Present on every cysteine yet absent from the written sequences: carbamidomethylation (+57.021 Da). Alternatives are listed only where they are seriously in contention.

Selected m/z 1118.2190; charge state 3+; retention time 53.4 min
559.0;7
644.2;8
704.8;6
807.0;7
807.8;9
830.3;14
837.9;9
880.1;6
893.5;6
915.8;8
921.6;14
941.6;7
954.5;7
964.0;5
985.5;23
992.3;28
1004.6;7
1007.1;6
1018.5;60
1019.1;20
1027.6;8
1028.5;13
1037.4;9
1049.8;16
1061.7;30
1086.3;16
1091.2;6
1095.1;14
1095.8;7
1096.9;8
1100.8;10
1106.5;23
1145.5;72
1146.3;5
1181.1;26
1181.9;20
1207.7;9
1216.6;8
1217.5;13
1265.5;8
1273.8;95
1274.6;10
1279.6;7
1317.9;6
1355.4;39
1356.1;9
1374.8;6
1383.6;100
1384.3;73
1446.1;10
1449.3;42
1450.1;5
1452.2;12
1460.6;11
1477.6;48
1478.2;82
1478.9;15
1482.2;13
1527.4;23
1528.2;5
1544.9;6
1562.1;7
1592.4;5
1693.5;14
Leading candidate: GLEVGMGYNAATDEWVNM(+15.99)IEAGIVDPTKVTR
Assignment confidence: 99%
Mods: oxidation on M18
Chemical formula: C145H230N38O49S2
Monoisotopic mass: 3351.6115 Da
Source protein: Chaperonin GroEL (groEL, A0A2T5I8C0)
Position in protein: 468-498
Taxon: Trichococcus patagoniensis
Residues whose order the peaks leave open: G1-L2, E14-W15, N17-G22, I23-R31
Labelled peaks:
1383.6: y25++
1273.8: y23++
1478.2: y27++
1145.5: y20++
1018.5: y28+++
1449.3: y26++
1355.4: y24++
1061.7: y29+++
992.3: b10+
1181.1: y21++
1527.4: y28++
985.5: y27+++
830.3: y15++
1095.1: y19++
1693.5: b16+
1028.5: y9+
1207.7: y22-H2O++
1037.4: y18++
644.2: b7+
1216.6: y22++
1279.6: b13+
880.1: y16++
964.0: y17-H2O++

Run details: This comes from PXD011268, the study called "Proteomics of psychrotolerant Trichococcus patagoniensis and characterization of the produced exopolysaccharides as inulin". The sample was obtained from Trichococcus patagoniensis. Sample conditions: strain: DSM 18806T; material: cells; treatment: growth at 30 °C; extract: French press lysate, in-gel tryptic digest; fraction: gel slice b. The proteins were cleaved with trypsin. Fragmentation by CID; spectra measured on LTQ Orbitrap. Expect fragment mass errors of up to 0.5 m/z.